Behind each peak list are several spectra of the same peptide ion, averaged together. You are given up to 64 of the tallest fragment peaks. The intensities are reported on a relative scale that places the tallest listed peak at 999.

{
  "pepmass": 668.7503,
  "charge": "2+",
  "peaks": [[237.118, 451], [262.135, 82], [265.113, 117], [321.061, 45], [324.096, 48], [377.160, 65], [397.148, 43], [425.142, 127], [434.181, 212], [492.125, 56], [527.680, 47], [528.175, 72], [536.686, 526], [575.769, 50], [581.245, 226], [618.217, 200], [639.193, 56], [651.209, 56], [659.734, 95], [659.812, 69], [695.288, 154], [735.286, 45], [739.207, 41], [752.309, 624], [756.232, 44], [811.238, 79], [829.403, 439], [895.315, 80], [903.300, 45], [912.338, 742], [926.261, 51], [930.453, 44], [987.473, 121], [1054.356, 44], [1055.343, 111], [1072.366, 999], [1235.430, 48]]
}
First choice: TYC[Carbamidomethyl]C[Carbamidomethyl]GNFGDDK [firm]
Modifications: carbamidomethylation on C3 and carbamidomethylation on C4
Elemental formula: C54H77N15O21S2
Calculated monoisotopic mass: 1335.4860 Da
Order not fixed by the main ion series: D10-K11
Fragment ions:
1072.366 → y9
912.338 → y8
752.309 → y7
536.686 → y9²⁺
237.118 → a2
581.245 → y5
434.181 → y4
618.217 → y10²⁺
695.288 → y6
425.142 → b3
265.113 → b2
1055.343 → y9-NH3
659.734 → precursor-H2O²⁺
262.135 → y2
895.315 → y8-NH3
528.175 → y9-NH3²⁺
377.160 → y3
492.125 → C[Carbamidomethyl]C[Carbamidomethyl]GN internal
324.096 → YC[Carbamidomethyl] internal
1235.430 → y10
527.680 → y9-H2O²⁺
321.061 → C[Carbamidomethyl]C[Carbamidomethyl] internal
903.300 → b7
735.286 → y7-NH3
756.232 → b6
1054.356 → y9-H2O
397.148 → a3
739.207 → b6-NH3

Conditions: Taxonomy: Zea mays. Dissociation method: CID.